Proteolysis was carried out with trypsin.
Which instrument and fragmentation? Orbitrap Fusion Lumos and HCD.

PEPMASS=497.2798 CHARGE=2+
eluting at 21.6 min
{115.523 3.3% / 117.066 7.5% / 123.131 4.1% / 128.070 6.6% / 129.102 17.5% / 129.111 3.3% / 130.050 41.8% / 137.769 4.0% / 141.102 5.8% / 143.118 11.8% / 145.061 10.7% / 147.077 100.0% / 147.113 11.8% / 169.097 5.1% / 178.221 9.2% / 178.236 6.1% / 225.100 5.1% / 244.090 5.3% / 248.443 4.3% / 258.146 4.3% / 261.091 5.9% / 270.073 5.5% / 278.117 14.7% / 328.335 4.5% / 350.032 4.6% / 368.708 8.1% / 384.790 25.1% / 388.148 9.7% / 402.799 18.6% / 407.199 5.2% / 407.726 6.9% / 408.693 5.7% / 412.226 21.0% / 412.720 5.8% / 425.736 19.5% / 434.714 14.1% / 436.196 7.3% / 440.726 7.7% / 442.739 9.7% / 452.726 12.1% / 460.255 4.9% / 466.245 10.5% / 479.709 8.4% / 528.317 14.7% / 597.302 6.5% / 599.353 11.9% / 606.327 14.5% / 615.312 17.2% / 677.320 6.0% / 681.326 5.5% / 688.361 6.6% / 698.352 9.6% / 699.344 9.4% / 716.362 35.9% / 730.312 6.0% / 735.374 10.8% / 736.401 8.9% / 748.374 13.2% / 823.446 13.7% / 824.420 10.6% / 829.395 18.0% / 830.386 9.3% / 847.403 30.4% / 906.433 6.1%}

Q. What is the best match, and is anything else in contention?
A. GISHAPNAVK
Confidence: 99%
Could also be: none

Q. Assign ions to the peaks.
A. 412.226 = y8^2 | 129.102 = y1-H2O | 528.317 = y5 | 823.446 = y8 | 748.374 = b8 | 599.353 = y6 | 143.118 = a2 | 147.113 = y1 | 466.245 = b5 | 736.401 = y7 | 368.708 = y7^2 | 460.255 = y9-NH3^2 | 258.146 = b3

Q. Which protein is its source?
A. Gamma-glutamyl hydrolase (Ggh, Q9Z0L8), residues 256 to 265.

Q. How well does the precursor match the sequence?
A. The calculated m/z is 497.2774, so the error is +4.7 ppm.